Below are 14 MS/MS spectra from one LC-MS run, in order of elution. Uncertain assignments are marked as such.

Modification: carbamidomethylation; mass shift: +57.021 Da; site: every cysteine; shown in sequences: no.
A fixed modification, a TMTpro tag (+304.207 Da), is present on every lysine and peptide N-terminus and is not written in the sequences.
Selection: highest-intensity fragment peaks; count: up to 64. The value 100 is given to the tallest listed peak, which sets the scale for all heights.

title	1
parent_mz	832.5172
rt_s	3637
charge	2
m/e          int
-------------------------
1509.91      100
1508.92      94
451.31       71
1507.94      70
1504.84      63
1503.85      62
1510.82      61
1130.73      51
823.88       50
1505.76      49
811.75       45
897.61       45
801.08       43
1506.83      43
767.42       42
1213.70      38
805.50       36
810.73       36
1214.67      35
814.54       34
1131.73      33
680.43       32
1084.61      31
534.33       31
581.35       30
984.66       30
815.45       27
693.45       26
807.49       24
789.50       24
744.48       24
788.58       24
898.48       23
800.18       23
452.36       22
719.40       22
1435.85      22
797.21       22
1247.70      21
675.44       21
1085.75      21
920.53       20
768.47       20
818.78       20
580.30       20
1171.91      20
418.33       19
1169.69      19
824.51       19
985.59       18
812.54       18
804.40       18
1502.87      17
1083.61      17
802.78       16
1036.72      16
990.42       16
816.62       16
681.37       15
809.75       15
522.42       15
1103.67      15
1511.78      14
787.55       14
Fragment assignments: 451.31 (y1), 580.30 (y2), 693.45 (y3), 807.49 (y4), 920.53 (y5), 1130.73 (y7), 534.33 (b2), 744.48 (b4), 1084.61 (b7), 1213.70 (b8), 675.44 (y3-H2O), 789.50 (y4-H2O), 823.88 (prec-H2O++), 452.36 (y1 13C), 1085.75 (b7 13C), 1131.73 (y7 13C), 1214.67 (b8 13C)
Possible identities:
  TQPILNLEK [99%]
Bonds covered: 6 of 8
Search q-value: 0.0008
Observed mass: 1663.020 Da
Order not fixed by the main ion series: T1-Q2, P3-I4

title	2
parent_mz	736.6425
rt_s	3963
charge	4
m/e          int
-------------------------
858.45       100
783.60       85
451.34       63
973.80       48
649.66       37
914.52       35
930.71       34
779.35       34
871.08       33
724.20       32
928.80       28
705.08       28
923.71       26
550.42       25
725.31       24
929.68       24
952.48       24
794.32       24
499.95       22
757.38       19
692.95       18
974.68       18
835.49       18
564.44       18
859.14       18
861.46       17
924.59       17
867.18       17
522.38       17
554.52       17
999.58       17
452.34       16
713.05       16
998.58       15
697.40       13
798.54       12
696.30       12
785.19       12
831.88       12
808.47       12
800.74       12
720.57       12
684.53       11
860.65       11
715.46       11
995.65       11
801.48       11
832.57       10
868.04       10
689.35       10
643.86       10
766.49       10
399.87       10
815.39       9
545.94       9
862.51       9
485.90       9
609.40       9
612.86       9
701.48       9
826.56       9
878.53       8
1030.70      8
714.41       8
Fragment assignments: 451.34 (y1), 564.44 (y2), 701.48 (y3), 798.54 (y4), 999.58 (y6), 860.65 (y12++), 973.80 (y14++), 649.66 (y14+++), 861.46 (b4), 998.58 (b5), 499.95 (b5++), 612.86 (b7++), 692.95 (b8++), 867.18 (b11++), 923.71 (b12++), 714.41 (b3-H2O), 715.46 (b3-NH3), 914.52 (b12-H2O++), 452.34 (y1 13C), 862.51 (b4 13C)
Possible identities:
  WIQEHPECAYNLVNSPHLK [99%]
Bonds covered: 11 of 18
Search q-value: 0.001
Observed mass: 2942.541 Da
Order not fixed by the main ion series: W1-E4, P6-E7, A9-N11, N14-S15

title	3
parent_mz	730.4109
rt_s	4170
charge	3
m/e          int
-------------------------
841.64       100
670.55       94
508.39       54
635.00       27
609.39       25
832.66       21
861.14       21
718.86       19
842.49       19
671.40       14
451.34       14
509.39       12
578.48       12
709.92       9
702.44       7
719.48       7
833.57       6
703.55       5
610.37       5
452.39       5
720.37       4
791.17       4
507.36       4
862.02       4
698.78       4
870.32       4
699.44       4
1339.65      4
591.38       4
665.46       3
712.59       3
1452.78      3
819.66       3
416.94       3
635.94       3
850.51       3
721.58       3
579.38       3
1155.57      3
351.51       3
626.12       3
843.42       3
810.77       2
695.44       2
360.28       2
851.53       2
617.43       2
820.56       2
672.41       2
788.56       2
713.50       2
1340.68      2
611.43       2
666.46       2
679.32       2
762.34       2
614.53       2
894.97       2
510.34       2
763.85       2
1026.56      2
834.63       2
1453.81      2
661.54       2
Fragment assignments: 451.34 (y1), 508.39 (y2), 609.39 (y3), 850.51 (y5), 665.46 (b3), 1026.56 (b6), 1155.57 (b7), 635.00 (b8++), 1339.65 (b9), 670.55 (b9++), 1452.78 (b10), 791.17 (b11++), 841.64 (b12++), 591.38 (y3-H2O), 719.48 (y4-H2O), 861.14 (b13-H2O++), 578.48 (b7++ or b2), 832.66 (b12-H2O++ or y5-H2O), 452.39 (y1 13C), 509.39 (y2 13C), 610.37 (y3 13C), 666.46 (b3 13C), 1340.68 (b9 13C), 1453.81 (b10 13C)
Possible identities:
  CLSPTYELALQTGK [99%]
Bonds covered: 9 of 13
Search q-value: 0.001
Observed mass: 2188.211 Da
Order not fixed by the main ion series: C1-S3, P4-Y6

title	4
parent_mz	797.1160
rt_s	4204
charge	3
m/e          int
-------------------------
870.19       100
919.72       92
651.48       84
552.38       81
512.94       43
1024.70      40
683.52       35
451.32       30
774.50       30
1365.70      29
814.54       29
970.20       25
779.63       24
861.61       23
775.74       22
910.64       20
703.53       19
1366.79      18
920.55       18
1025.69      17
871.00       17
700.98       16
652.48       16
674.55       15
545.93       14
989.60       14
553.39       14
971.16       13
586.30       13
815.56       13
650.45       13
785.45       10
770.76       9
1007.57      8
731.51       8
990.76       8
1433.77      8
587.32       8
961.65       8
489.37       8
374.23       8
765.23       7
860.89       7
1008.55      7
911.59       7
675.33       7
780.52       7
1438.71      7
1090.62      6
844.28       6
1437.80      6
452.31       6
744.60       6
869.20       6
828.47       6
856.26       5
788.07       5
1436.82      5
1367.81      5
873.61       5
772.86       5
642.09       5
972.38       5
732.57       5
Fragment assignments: 451.32 (y1), 552.38 (y2), 651.48 (y3), 814.54 (y4), 1024.70 (y6), 512.94 (y6++), 650.45 (y8++), 700.98 (y9++), 765.23 (y10++), 844.28 (y12++), 1007.57 (y15++), 489.37 (b2), 703.53 (b4), 774.50 (b5), 861.61 (b6), 989.60 (b7), 1090.62 (b8), 545.93 (b8++), 1365.70 (b10), 683.52 (b10++), 870.19 (b13++), 919.72 (b14++), 970.20 (b15++), 674.55 (b10-H2O++), 779.63 (b12-H2O++), 910.64 (y5-NH3 or b14-H2O++), 452.31 (y1 13C), 553.39 (y2 13C), 652.48 (y3 13C), 815.56 (y4 13C), 990.76 (b7 13C), 1025.69 (y6 13C), 1366.79 (b10 13C)
Possible identities:
  AITIASQTN[Deamidated]CPLYVTK [99%]
Bonds covered: 12 of 15
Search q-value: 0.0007
Observed mass: 2388.326 Da
Order not fixed by the main ion series: T3-I4, N9-C10, P11-L12

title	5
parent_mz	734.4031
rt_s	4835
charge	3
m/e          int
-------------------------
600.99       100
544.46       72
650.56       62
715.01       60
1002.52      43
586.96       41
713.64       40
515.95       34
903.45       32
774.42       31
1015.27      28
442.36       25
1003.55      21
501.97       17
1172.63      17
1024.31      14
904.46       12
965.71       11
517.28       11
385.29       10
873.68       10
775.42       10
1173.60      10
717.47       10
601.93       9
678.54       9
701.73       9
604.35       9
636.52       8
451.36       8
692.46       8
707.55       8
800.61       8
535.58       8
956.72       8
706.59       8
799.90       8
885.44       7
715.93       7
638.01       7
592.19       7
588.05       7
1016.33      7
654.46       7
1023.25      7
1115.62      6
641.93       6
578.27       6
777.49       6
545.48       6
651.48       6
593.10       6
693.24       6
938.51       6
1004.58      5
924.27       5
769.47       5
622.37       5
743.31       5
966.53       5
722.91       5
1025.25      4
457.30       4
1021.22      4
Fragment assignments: nothing assigned
Possible identities: no peptide assigned
Observed mass: 2200.187 Da

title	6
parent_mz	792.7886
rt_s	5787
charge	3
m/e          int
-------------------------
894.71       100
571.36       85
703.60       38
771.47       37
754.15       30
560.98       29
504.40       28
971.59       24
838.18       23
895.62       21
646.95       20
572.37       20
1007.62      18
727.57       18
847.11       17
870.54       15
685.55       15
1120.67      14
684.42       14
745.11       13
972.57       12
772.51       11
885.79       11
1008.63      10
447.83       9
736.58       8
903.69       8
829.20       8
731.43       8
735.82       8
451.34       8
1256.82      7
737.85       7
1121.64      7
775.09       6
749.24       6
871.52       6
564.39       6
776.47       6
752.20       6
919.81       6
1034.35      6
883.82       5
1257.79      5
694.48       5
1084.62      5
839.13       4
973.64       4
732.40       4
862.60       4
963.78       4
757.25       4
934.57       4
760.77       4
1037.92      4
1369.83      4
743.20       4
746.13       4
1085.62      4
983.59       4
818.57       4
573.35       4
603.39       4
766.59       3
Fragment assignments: 571.36 (y5), 684.42 (y6), 771.47 (y7), 870.54 (y8), 971.59 (y9), 1084.62 (y10), 1256.82 (y12), 1369.83 (y13), 685.55 (y13++), 603.39 (b3), 731.43 (b5), 447.83 (b6++), 1007.62 (b7), 504.40 (b7++), 1120.67 (b8), 560.98 (b8++), 646.95 (b10++), 703.60 (b11++), 754.15 (b12++), 847.11 (b14++), 903.69 (b15++), 694.48 (b11-H2O++), 745.11 (b12-H2O++), 838.18 (b14-H2O++), 894.71 (b15-H2O++ or b6), 572.37 (y5 13C), 732.40 (b5 13C), 772.51 (y7 13C), 871.52 (y8 13C), 972.57 (y9 13C), 1008.63 (b7 13C), 1085.62 (y10 13C), 1121.64 (b8 13C), 1257.79 (y12 13C)
Possible identities:
  ALNAGYILN[Deamidated]GLTVSIPGLER [90%]
Bonds covered: 11 of 19
Observed mass: 2375.344 Da
Order not fixed by the main ion series: A1-N3, A4-G5, N9-G10, P16-R20

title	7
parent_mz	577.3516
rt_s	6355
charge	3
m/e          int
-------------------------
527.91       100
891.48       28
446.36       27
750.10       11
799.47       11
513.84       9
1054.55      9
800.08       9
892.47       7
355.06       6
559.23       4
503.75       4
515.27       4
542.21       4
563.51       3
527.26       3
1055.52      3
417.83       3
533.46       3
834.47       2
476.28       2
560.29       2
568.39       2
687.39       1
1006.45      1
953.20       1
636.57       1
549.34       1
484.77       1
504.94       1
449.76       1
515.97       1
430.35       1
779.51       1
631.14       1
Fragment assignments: 515.27 (b7++), 750.10 (b11++), 799.47 (b12++)
Possible identities:
  QIVLTGILEQVVN [60%]
Observed mass: 1729.033 Da

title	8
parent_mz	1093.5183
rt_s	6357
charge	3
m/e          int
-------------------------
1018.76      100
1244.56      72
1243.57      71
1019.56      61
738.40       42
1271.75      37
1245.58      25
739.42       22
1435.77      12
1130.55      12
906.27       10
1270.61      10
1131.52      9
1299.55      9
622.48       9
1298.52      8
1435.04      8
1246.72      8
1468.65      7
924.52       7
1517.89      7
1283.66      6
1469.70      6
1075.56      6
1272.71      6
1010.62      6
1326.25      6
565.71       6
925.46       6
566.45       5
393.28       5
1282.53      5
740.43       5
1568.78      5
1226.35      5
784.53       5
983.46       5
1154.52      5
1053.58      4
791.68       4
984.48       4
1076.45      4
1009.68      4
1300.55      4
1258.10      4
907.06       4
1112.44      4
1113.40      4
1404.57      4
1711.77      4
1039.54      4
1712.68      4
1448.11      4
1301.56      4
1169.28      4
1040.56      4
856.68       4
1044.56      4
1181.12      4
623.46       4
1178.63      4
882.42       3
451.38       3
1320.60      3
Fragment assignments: 393.28 (y3), 738.40 (y6), 924.52 (y7), 1039.54 (y8), 1154.52 (y9), 1282.53 (y10), 1711.77 (y13), 1018.76 (y16++), 983.46 (b6), 1130.55 (b7), 1243.57 (b8), 622.48 (b8++), 906.27 (b13++ or y14++), 1435.04 (b21-H2O++ or b21-NH3++), 739.42 (y6 13C), 1131.52 (b7 13C), 1712.68 (y13 13C)
Possible identities:
  TVTCCGFIPQVNEWQDDWPTFFAR [90%]
Bonds covered: 10 of 23
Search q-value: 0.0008
Observed mass: 3277.533 Da
Order not fixed by the main ion series: T1-G6, P9-V11, N12-W14, P19-F21, F22-R24

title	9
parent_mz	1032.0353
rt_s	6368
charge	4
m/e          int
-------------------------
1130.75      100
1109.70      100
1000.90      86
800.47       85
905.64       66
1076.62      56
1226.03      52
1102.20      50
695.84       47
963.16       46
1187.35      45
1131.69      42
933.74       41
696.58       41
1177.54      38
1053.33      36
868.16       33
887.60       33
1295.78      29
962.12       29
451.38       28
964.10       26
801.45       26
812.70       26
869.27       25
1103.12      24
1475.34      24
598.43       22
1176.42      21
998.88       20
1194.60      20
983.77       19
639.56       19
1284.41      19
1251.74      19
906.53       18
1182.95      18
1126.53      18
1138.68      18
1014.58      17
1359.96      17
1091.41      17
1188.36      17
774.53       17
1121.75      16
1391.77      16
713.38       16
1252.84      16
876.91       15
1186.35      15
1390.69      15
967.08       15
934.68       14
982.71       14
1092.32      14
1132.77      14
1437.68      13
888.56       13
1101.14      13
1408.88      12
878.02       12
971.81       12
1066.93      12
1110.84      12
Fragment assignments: 451.38 (y1), 598.43 (y2), 713.38 (y3), 800.47 (y4), 1177.54 (y7), 905.64 (y13++), 963.16 (y14++), 1102.20 (y16++), 1130.75 (y17++), 1187.35 (y18++), 1251.74 (y19++), 774.53 (b5), 887.60 (b6), 1194.60 (b9), 1295.78 (b10), 1408.88 (b11), 933.74 (b15++), 962.12 (b16++), 1101.14 (b18++), 1121.75 (y17-H2O++), 801.45 (y4 13C), 888.56 (b6 13C)
Possible identities:
  ATLALLGSYTIQSELGDYDPELHGVDYVSDFK [99%]
Bonds covered: 16 of 31
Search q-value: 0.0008
Observed mass: 4124.112 Da
Order not fixed by the main ion series: A1-L5, G7-Y9, Q12-S13, D17-Y18, P20-V25, D26-V28

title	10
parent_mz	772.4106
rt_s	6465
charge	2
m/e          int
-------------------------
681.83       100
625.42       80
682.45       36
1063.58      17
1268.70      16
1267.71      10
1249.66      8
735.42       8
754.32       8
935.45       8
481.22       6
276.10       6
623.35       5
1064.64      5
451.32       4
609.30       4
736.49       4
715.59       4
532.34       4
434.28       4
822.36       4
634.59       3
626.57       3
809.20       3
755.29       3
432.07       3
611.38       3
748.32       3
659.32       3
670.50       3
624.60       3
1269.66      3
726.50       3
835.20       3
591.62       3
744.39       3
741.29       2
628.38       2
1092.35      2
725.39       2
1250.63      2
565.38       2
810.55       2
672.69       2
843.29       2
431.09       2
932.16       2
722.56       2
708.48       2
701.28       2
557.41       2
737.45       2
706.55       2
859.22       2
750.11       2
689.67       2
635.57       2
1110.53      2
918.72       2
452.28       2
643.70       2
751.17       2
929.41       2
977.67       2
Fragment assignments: 481.22 (y3), 609.30 (y4), 1110.53 (y9), 434.28 (b1), 565.38 (b2), 735.42 (b4), 822.36 (b5), 935.45 (b6), 1063.58 (b7), 1249.66 (b8), 736.49 (b4 13C), 1064.64 (b7 13C), 1250.63 (b8 13C)
Possible identities:
  EMGLSLQWLY [90%]
Bonds covered: 7 of 9
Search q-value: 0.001
Observed mass: 1542.807 Da
Order not fixed by the main ion series: G3-L4, L9-Y10

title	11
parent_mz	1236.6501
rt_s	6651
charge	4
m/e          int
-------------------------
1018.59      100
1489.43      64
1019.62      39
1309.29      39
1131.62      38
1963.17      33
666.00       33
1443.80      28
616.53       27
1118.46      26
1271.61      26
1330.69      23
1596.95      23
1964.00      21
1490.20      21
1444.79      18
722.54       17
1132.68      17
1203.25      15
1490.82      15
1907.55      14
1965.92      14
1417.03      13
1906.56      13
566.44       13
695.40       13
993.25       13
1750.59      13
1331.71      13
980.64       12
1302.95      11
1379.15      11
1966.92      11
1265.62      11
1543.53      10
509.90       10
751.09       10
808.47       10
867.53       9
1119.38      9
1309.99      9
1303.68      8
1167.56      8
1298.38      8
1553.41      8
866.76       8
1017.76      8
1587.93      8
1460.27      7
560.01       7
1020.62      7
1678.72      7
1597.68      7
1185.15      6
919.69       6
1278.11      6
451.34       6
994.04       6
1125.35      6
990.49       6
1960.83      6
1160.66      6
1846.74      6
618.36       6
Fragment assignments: 451.34 (y1), 695.40 (y3), 808.47 (y4), 1018.59 (y6), 509.90 (y6++), 1131.62 (y7), 1203.25 (y15++), 1489.43 (y20++), 993.25 (y20+++), 1553.41 (y21++), 1596.95 (y22++), 1678.72 (y23++), 1750.59 (y25++), 618.36 (b3), 990.49 (b6), 1118.46 (b7), 1330.69 (b9), 666.00 (b9++), 1443.80 (b10), 722.54 (b10++), 751.09 (b11++), 1587.93 (b12), 919.69 (b14++), 1965.92 (b15), 1543.53 (b22++), 1906.56 (b28++), 1963.17 (b29++), 566.44 (y7++ or y2), 1167.56 (b19-H2O++ or y25+++), 1019.62 (y6 13C), 1119.38 (b7 13C), 1132.68 (y7 13C), 1331.71 (b9 13C), 1444.79 (b10 13C), 1966.92 (b15 13C)
Possible identities:
  ISIENEQLVIGSYSQPSDSWDKDYDSFVLPLLEDK picked at isotope +1 [99%]
Bonds covered: 17 of 34
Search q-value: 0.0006
Observed mass: 4942.571 Da (M+1 peak)
Order not fixed by the main ion series: I1-I3, E4-E6, L8-V9, P16-W20, D21-K22, D23-V28, P30-L31, E33-D34

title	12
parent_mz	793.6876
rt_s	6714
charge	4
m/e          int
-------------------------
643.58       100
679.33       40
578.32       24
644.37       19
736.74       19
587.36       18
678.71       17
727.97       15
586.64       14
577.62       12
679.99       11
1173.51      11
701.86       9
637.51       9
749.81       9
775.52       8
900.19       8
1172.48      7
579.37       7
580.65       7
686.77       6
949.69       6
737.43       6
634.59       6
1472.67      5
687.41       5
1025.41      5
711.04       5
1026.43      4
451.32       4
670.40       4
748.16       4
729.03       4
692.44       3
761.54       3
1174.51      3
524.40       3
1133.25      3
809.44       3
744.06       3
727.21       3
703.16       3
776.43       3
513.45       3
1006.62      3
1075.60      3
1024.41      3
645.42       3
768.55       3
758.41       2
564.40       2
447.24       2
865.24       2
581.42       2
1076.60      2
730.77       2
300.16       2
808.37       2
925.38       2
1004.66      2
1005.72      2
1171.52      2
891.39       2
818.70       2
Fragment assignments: 451.32 (y1), 692.44 (y3), 761.54 (y12++), 818.70 (y13++), 900.19 (y14++), 891.39 (b5), 637.51 (b9++), 1004.66 (b16++)
Possible identities:
  DVEENVGLIVYNGAMVDVGSLLQK picked at isotope +1 [80%]
  DVEENVGLIVYN[Deamidated]GAMVDVGSLLQK [10%]
Observed mass: 3170.721 Da (M+1 peak)

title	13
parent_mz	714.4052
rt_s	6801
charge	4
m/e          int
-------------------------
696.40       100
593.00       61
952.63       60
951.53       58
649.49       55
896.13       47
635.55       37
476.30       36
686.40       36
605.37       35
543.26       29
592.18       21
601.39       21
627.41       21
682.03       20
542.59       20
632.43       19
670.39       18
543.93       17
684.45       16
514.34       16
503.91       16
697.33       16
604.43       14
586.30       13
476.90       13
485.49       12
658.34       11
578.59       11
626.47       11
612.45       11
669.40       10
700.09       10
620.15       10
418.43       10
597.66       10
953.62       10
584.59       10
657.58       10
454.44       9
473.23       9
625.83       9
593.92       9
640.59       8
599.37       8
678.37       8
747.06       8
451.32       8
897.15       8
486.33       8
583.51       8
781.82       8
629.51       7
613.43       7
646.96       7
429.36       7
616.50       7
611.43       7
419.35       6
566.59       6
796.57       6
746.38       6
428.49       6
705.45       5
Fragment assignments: 612.45 (y5), 951.53 (y8), 476.30 (y8++), 646.96 (y12++), 747.06 (y14++), 796.57 (y15++), 896.13 (b15++), 952.63 (b16++)
Possible identities:
  ALLYAAVQEVEAGNGIPELPQLVR [85%]
Bonds covered: 6 of 23
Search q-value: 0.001
Observed mass: 2853.592 Da
Order not fixed by the main ion series: A1-E9, E11-A12, G13-G15, P17-L19, P20-R24

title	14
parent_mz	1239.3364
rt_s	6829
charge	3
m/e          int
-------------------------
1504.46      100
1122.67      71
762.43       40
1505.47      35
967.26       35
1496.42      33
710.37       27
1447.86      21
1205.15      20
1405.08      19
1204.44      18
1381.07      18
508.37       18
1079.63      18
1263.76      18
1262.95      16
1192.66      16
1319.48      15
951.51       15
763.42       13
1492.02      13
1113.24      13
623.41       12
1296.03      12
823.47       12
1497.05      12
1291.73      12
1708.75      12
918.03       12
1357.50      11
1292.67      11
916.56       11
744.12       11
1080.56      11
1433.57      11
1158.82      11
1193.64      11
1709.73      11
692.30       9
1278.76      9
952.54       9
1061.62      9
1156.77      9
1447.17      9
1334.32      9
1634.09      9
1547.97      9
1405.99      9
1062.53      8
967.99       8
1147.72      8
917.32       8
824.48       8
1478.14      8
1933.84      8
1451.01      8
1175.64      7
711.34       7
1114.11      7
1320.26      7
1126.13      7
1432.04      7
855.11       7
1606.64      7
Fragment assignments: 508.37 (y2), 623.41 (y3), 710.37 (y4), 823.47 (y5), 951.51 (y6), 1079.63 (y7), 1192.66 (y8), 1291.73 (y9), 1381.07 (y22++), 1478.14 (y24++), 762.43 (b5), 967.26 (b16++), 1113.24 (b18++), 1156.77 (b19++), 1262.95 (b21++), 1319.48 (b22++), 1447.17 (b24++), 692.30 (y4-H2O), 1061.62 (y7-H2O), 1175.64 (y8-NH3), 711.34 (y4 13C), 763.42 (b5 13C), 824.48 (y5 13C), 952.54 (y6 13C), 1080.56 (y7 13C), 1193.64 (y8 13C), 1292.67 (y9 13C)
Possible identities:
  VGETAPPNAYTVTDLVEYSIVIQQLSN[Deamidated]GK [99%]
Bonds covered: 13 of 28
Observed mass: 3714.987 Da
Order not fixed by the main ion series: V1-A5, N8-V16, E17-Y18, G28-K29

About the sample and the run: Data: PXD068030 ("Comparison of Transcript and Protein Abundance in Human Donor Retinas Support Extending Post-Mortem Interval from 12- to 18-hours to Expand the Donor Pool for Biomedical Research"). Taxonomy: Homo sapiens. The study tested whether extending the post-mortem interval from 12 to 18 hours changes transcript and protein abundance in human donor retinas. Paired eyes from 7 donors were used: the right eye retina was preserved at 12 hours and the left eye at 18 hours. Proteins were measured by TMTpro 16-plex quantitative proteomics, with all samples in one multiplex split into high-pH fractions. Protease for the digest: trypsin. MS/MS on Orbitrap Eclipse, fragmentation by CID. The fragment scans are low resolution (about ±0.5 m/z).